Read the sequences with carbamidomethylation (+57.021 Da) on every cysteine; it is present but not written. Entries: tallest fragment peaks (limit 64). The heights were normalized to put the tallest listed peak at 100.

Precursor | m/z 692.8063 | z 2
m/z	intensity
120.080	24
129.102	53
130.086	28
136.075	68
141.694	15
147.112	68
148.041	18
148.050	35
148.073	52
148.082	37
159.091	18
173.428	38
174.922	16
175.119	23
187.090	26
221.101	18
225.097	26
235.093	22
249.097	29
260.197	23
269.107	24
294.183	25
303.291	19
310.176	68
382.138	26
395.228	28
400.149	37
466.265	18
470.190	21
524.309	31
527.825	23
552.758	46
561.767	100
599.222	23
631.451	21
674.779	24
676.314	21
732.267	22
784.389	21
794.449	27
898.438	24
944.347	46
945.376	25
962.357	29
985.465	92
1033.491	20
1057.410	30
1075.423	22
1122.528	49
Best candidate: MMHSNMETLYK
ID confidence: 99%
Modifications: none; Precursor mass error: -0.3 ppm; Matched intensity: 58%; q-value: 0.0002; From protein: Protein diaphanous homolog 1 (DIAPH1, O60610); Protein positions: 1106-1116; Organism: Homo sapiens; Measured neutral mass: 1383.598 Da; Residues whose order the peaks leave open: none
Ion assignments:
120.080	24	n/a
129.102	53	y1-H2O
130.086	28	y1-NH3
136.075	68	Imm-Y
141.694	15	n/a
147.112	68	y1
148.041	18	n/a
148.050	35	n/a
148.073	52	n/a
148.082	37	n/a
159.091	18	n/a
173.428	38	n/a
174.922	16	n/a
175.119	23	n/a
187.090	26	n/a
221.101	18	n/a
225.097	26	int(HS)
235.093	22	a2
249.097	29	n/a
260.197	23	n/a
269.107	24	int(MH)
294.183	25	n/a
303.291	19	n/a
310.176	68	y2
382.138	26	b3-H2O
395.228	28	n/a
400.149	37	b3
466.265	18	n/a
470.190	21	n/a
524.309	31	y4
527.825	23	n/a
552.758	46	y9-H2O²⁺
561.767	100	y9²⁺
599.222	23	n/a
631.451	21	n/a
674.779	24	n/a
676.314	21	n/a
732.267	22	b6
784.389	21	y6
794.449	27	n/a
898.438	24	y7
944.347	46	b8-H2O
945.376	25	n/a
962.357	29	b8
985.465	92	y8
1033.491	20	n/a
1057.410	30	b9-H2O
1075.423	22	b9
1122.528	49	y9

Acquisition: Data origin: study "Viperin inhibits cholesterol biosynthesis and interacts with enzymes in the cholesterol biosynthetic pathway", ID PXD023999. The material is from Homo sapiens. Sample details: strain: HEK293T; material: cells; genotype: 3x-FLAG-viperin overexpression; treatment: anti-FLAG pull-down; extract: anti-FLAG immunoprecipitation. For digestion, trypsin was used. For these measurements the instrument was Orbitrap Fusion and fragmentation was done by HCD.